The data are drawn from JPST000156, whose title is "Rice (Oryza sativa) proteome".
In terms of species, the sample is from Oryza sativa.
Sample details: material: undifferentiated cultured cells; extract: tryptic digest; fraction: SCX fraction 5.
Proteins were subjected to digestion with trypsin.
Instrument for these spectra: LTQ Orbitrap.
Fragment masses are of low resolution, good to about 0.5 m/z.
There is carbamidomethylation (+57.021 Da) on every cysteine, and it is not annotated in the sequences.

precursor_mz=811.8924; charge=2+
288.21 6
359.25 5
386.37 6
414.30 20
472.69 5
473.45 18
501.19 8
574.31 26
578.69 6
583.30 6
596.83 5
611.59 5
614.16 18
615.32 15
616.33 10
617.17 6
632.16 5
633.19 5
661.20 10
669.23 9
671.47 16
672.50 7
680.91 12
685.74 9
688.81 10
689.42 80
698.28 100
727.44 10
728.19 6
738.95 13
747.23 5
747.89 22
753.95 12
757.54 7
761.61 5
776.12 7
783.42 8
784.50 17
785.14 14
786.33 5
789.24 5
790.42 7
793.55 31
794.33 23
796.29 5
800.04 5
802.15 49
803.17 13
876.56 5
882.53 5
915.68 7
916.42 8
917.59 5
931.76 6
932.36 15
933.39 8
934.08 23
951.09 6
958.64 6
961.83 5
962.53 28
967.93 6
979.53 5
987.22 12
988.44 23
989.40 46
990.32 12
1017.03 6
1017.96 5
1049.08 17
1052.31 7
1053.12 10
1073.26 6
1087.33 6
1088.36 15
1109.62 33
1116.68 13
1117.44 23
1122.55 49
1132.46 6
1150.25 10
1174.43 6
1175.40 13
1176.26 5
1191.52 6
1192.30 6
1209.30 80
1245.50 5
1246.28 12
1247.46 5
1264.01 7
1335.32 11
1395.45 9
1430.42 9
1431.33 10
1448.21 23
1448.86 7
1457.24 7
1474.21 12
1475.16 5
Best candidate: GAVWSCCLDTNALR
Probability: 0.99
Could also be: none
Formula: C67H107N21O22S2
Monoisotopic mass: 1621.7341 Da
Precursor error: +22.3 ppm
Share of listed intensity explained: 38%
Neutral mass: 1621.770 Da
Ions assigned: 288.21 = y2, 359.25 = y3, 574.31 = y5, 689.42 = y6, 962.53 = y8, 1122.55 = y9, 1209.30 = y10, 1395.45 = y11, 698.28 = y11 2+, 747.89 = y12 2+, 783.42 = y13 2+, 414.30 = b4, 501.19 = b5, 661.20 = b6, 1150.25 = b10, 1335.32 = b12, 784.50 = y7-H2O, 1191.52 = y10-H2O, 916.42 = b8-H2O, 1132.46 = b10-H2O, 917.59 = b8-H2O iso1